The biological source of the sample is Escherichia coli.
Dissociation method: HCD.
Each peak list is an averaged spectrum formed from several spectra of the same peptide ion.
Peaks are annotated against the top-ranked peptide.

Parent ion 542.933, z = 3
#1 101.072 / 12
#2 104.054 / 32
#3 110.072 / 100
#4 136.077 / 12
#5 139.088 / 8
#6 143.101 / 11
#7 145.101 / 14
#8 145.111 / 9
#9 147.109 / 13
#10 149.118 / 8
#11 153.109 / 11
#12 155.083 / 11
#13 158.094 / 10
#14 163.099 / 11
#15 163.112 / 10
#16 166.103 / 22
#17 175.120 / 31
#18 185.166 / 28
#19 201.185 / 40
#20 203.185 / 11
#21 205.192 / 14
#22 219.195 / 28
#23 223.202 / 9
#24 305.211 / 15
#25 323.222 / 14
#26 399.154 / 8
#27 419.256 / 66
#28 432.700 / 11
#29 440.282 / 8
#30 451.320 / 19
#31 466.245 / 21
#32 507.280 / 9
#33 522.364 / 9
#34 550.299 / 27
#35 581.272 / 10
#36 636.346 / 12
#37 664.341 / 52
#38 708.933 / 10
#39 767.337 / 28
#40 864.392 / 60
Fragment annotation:
  101.072 immonium Q
  104.054 immonium M
  136.077 immonium Y
  155.083 int PG
  158.094 y1-NH3
  175.120 y1
  305.211 tag ion
  399.154 int PGED
  419.256 b1
  432.700 y7++
  466.245 y3
  550.299 b2
  581.272 y4
  636.346 a3
  664.341 b3
  767.337 y6
  864.392 y7
Likeliest peptide: (+304.21)-NMNVPGEDQYR
Probability: 0.99
Mods: an iTRAQ 8-plex tag on the N-terminus
Elemental formula: C61[13C]7H107N20[15N]O23S
Monoisotopic mass: 1625.7775 Da
Bonds covered: 8 of 10
Source protein: Alkyl hydroperoxide reductase subunit F (ahpF, P35340)
Protein positions: 328-338